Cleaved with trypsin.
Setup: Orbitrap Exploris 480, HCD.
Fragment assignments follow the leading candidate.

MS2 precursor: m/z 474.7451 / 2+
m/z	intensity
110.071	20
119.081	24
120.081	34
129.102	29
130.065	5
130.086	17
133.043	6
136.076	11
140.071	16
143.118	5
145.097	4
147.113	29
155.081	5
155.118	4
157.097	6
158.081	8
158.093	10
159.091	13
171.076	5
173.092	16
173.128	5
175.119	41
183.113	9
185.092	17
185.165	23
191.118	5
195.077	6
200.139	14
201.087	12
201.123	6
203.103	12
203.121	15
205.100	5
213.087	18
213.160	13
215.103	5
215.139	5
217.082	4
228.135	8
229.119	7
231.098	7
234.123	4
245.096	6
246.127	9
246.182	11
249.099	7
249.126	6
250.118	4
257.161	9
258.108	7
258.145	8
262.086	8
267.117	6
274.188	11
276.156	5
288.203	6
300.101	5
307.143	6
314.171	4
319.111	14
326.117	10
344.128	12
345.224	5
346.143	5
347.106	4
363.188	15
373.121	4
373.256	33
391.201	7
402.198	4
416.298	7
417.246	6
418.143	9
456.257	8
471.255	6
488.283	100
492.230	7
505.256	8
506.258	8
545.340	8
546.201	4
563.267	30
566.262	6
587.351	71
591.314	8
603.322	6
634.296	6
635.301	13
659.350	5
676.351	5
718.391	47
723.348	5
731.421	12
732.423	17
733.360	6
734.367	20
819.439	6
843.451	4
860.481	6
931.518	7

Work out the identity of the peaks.
175.119 = y1 | 274.188 = y2 | 373.256 = y3 | 488.283 = y4 | 587.351 = y5 | 718.391 = y6 | 819.439 = y7 | 231.098 = b2 | 158.093 = y1-NH3 | 257.161 = y2-NH3 | 471.255 = y4-NH3 | 213.087 = b2-H2O | 344.128 = b3-H2O | 203.103 = a2 | 314.171 = internal VDV | 346.143 = internal MVD

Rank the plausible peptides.
ETMVDVVR
Est. probability: 99%
Alternative assignments: none

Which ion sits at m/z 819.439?
m/z 819.439, ion y7, the last 7 residues (TMVDVVR), charge 1+.

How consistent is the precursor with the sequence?
The theoretical value, m/z 474.7446, yields a relative error of +1.1 ppm.

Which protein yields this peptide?
Imidazole glycerol phosphate synthase subunit HisF (hisF, A0A857DK84), residues 60 to 67.

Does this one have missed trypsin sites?
Zero missed sites.